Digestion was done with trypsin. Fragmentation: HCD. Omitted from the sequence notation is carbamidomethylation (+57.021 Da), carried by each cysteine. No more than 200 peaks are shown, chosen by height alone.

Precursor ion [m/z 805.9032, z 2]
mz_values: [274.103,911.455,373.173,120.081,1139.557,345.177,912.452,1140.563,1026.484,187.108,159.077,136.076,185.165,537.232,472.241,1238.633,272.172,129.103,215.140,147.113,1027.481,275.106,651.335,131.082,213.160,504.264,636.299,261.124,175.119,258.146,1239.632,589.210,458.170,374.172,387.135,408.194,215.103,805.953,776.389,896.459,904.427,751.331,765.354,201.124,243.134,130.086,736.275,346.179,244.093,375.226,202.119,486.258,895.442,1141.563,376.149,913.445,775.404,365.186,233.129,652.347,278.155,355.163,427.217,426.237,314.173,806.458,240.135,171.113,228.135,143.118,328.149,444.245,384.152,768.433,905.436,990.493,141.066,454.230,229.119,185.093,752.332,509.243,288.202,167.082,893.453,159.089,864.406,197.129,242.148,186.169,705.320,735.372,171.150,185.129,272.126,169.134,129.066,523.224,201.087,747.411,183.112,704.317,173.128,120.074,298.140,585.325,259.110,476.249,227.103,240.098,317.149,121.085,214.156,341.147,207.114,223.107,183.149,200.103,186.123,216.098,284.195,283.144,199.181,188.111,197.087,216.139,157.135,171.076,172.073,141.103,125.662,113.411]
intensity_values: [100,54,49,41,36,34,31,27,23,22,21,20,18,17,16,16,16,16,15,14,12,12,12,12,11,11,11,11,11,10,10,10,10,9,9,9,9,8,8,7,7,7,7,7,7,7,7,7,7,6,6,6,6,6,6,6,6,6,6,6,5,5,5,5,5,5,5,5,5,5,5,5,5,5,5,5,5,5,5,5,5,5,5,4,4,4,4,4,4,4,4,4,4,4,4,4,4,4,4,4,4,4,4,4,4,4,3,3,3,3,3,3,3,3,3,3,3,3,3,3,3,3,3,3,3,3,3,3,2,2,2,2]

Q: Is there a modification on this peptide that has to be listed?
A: No, nothing to report.

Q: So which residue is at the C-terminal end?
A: K, that is, lysine.

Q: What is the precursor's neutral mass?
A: That works out to 1609.792 Da: (m/z − 1.00728) × 2.

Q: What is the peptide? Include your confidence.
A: SADVVIDPYFEVEK (99%)

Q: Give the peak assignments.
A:
- 120.081: F immonium
- 121.085: F immonium isotope
- 129.103: y_1-H2O
- 130.086: y_1-NH3
- 131.082: a_2
- 136.076: Y immonium
- 141.066: b_2-H2O
- 147.113: y_1
- 159.077: b_2
- 185.165: internal VI-CO
- 186.169: internal VI-CO isotope
- 187.108: internal DV-CO
- 188.111: internal DV-CO isotope
- 201.124: internal ID-CO
- 213.160: internal VI
- 215.103: internal DV
- 229.119: internal ID
- 233.129: internal PY-CO
- 258.146: y_2-H2O
- 261.124: internal PY
- 274.103: b_3
- 275.106: b_3 isotope
- 314.173: internal DVV
- 345.177: a_4
- 346.179: a_4 isotope
- 355.163: b_4-H2O
- 373.173: b_4
- 375.226: y_3
- 376.149: internal DPY
- 408.194: internal PYF
- 444.245: a_5
- 454.230: b_5-H2O
- 472.241: b_5
- 486.258: y_4-H2O
- 504.264: y_4
- 537.232: internal PYFE
- 585.325: b_6
- 636.299: internal PYFEV
- 651.335: y_5
- 911.455: y_7
- 912.452: y_7 isotope
- 1026.484: y_8
- 1027.481: y_8 isotope
- 1139.557: y_9
- 1140.563: y_9 isotope
- 1141.563: y_9 2nd isotope
- 1238.633: y_10
- 1239.632: y_10 isotope

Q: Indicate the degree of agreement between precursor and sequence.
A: The m/z calculates to 805.9011, so the error is +2.7 ppm.

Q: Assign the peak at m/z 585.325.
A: Peak at m/z 585.325, assigned b_6: the first 6 residues (SADVVI), charge 1+.

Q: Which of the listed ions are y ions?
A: y1, y3, y4, y5, y7, y8, y9 and y10.